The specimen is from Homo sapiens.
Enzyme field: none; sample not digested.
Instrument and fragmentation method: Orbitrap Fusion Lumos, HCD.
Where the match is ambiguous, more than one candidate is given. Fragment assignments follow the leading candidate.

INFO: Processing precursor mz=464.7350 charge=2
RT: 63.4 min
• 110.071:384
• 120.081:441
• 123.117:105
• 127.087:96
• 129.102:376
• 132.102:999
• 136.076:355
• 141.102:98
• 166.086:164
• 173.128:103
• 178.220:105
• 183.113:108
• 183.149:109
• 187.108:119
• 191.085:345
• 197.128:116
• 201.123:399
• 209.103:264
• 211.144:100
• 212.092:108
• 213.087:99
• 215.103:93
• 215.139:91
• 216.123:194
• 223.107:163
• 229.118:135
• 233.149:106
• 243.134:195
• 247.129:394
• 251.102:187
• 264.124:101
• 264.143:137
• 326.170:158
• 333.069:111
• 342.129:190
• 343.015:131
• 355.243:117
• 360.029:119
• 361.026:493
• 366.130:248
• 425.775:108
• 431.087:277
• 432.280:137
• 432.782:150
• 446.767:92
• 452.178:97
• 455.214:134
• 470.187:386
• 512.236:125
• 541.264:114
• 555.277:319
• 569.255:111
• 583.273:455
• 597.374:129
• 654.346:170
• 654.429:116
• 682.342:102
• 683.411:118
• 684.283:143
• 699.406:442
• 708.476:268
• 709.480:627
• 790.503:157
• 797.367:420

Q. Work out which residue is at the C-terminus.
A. Leucine or isoleucine, symbol L/I.

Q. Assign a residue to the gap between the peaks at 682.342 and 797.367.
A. A gap of 115.025 fits aspartate (D), residue mass 115.027.

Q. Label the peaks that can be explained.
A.
132.10: y1 +L
247.13: y2 +D
211.14: b2 +LP
326.17: b3 +D
455.21: b4 +E
512.24: b5 +G
583.27: b6 +A
682.34: b7 +V
797.37: b8 +D
229.12: y2-H2O
183.15: a2
555.28: a6
654.35: a7
342.13: internal PDE
470.19: internal PDEGA
569.26: internal PDEGAV

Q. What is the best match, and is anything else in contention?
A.
1. LPDEGAVDL - 0.99

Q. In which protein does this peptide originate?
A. Roquin-1 (RC3H1, Q5TC82), residues 477 to 485.

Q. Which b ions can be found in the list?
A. b2, b3, b4, b5, b6, b7 and b8.